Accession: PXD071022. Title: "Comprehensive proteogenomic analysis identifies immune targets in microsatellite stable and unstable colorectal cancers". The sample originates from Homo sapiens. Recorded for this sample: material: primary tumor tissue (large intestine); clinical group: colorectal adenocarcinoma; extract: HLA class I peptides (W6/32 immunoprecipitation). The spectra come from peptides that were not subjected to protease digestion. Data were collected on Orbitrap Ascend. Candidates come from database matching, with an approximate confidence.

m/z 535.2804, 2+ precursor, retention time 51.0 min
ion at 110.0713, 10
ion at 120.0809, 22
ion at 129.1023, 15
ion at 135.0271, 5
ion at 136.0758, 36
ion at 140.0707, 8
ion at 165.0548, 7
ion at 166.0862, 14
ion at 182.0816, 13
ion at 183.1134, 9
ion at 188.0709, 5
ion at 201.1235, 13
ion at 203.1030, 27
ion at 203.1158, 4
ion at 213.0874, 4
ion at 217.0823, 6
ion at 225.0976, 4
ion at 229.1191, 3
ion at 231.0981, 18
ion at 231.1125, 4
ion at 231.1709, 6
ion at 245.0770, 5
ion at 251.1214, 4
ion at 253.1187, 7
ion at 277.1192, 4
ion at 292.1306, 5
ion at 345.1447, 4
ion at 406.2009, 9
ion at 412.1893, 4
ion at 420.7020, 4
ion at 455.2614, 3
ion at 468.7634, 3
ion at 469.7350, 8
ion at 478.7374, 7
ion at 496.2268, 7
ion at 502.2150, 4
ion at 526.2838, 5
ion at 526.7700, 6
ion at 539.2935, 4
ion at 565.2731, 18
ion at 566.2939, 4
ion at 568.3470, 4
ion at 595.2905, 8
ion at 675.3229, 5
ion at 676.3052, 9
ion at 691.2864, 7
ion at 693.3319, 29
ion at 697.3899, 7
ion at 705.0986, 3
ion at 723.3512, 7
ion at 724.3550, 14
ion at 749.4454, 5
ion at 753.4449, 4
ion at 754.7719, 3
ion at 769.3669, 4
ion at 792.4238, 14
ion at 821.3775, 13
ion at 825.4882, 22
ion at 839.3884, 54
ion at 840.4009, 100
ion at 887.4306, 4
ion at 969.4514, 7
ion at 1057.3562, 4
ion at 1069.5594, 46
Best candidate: DEKEISHVL (confidence 99%)
Formula: C46H76N12O17; Monoisotopic mass: 1068.5451 Da; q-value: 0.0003; Precursor neutral mass: 1068.546 Da
Annotated peaks:
231.17,y2
455.26,y4
568.35,y5
697.39,y6
825.49,y7
245.08,b2
502.22,b4
839.39,b7
469.74,b8++
468.76,y8-H2O++
821.38,b7-H2O
217.08,a2
526.77,precursor-NH3++
1069.56,precursor
110.07,imm H